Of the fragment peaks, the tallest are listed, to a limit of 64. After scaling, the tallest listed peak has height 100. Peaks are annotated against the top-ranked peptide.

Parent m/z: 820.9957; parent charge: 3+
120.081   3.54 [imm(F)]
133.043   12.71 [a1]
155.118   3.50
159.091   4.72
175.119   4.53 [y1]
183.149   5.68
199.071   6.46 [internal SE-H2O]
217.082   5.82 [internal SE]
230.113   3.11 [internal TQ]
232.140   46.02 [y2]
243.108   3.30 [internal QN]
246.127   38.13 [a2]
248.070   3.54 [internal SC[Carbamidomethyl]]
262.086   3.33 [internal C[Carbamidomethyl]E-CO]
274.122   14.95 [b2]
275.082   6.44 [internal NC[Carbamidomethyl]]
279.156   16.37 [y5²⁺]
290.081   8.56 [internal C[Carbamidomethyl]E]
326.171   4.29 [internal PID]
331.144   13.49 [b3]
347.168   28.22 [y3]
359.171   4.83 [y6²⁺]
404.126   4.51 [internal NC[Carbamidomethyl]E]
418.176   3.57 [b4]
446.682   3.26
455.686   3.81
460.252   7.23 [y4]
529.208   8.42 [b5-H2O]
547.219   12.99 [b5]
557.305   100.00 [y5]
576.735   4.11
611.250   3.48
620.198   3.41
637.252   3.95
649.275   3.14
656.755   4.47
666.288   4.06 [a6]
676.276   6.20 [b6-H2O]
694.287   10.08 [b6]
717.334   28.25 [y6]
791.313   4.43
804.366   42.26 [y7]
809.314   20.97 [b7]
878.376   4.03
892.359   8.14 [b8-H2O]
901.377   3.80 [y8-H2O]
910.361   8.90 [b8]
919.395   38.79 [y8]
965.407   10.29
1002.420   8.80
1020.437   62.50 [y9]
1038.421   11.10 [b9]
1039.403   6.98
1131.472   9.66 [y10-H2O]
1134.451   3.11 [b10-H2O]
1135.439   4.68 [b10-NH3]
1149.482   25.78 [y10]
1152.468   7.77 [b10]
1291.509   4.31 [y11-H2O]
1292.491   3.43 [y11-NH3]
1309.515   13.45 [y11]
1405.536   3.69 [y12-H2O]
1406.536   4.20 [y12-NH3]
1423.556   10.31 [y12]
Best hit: C[Carbamidomethyl]LGSEFDTQNC[Carbamidomethyl]ETDSC[Carbamidomethyl]PIDGR - almost certain, 99%
PTMs: carbamidomethylation on C1, carbamidomethylation on C11 and carbamidomethylation on C16; Molecular formula: C96H149N29O41S3; Calculated mass: 2459.9628 Da; Error: +1.0 ppm; Matched intensity: 90%; Bond coverage: 19 of 20; Order not fixed by the main ion series: C1-L2

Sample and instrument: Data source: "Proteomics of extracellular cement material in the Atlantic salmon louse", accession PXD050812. The specimen is from Lepeophtheirus salmonis. Sample details: material: cement (egg string material); time: adult female; extract: SDS-PAGE gel band at 100 kDa. Enzyme used for proteolysis: trypsin. Instrument = Orbitrap Eclipse; fragmentation = HCD.